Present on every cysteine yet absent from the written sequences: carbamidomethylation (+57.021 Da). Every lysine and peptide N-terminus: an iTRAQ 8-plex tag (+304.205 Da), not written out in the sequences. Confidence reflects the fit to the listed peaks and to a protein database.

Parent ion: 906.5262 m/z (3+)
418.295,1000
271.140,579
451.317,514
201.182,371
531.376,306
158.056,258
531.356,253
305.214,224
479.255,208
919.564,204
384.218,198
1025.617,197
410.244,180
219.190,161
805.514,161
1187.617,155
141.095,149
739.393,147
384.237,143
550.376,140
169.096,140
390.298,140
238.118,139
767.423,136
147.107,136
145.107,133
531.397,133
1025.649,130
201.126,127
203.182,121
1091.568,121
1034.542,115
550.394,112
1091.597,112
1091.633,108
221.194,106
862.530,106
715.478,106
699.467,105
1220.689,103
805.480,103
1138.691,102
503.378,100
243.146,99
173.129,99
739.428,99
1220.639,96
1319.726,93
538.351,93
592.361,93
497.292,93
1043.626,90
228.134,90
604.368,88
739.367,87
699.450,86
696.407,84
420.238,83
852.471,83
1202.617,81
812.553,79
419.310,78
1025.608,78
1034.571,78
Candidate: DFSIILDKLTHLYVK
Certainty: fairly confident
Modifications: only the fixed ones | Molecular formula: C107[13C]21H209N28[15N]3O32 | Calculated mass: 2716.6296 Da | Precursor error: -26.8 ppm | Matched intensity: 14% | Cleavages seen: 5 of 14 | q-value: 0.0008
Peak labels: [(305.214, "cleaved tag"), (420.238, "b1"), (451.317, "y1"), (739.428, "a4"), (767.423, "b4"), (805.514, "y8^2"), (919.564, "y10^2")]

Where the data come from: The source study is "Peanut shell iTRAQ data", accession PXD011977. This sample is of Arachis hypogaea origin. Recorded for this sample: run type: fraction series; material: shell; extract: high-pH reversed-phase peptide fraction; itraq channels: mixed treatment conditions. Cleavage enzyme: trypsin. MS used: TripleTOF 5600.